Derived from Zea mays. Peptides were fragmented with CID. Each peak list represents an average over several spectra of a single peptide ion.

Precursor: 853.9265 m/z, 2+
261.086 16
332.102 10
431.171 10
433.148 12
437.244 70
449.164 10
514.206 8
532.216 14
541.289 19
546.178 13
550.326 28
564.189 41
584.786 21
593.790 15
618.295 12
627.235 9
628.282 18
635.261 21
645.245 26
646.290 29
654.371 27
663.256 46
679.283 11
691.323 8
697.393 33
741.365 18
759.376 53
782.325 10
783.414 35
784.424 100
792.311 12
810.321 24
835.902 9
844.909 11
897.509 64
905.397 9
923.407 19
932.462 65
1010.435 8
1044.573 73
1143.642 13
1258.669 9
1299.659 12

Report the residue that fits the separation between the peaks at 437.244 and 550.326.
The gap equals 113.082 and corresponds to leucine or isoleucine (L/I), which has a residue mass of 113.084.

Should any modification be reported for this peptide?
Negative.

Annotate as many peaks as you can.
- 332.102: int(TDD)
- 431.171: int(TDDV)
- 433.148: int(TTDD)
- 437.244: y4
- 449.164: b4
- 546.178: b5-H2O
- 550.326: y5
- 564.189: b5
- 635.261: a6
- 645.245: b6-H2O
- 663.256: b6
- 697.393: y6
- 782.325: a7
- 784.424: y7
- 792.311: b7-H2O
- 810.321: b7
- 844.909: precursor-H2O^2
- 897.509: y8
- 905.397: b8-H2O
- 923.407: b8
- 1010.435: b9
- 1044.573: y9
- 1143.642: y10
- 1258.669: y11

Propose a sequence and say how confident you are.
MTTDDVFLSFLPLAH (almost certain)

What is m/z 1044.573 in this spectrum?
m/z 1044.573 is labelled y9, which refers to the last 9 residues (FLSFLPLAH), charge 1+.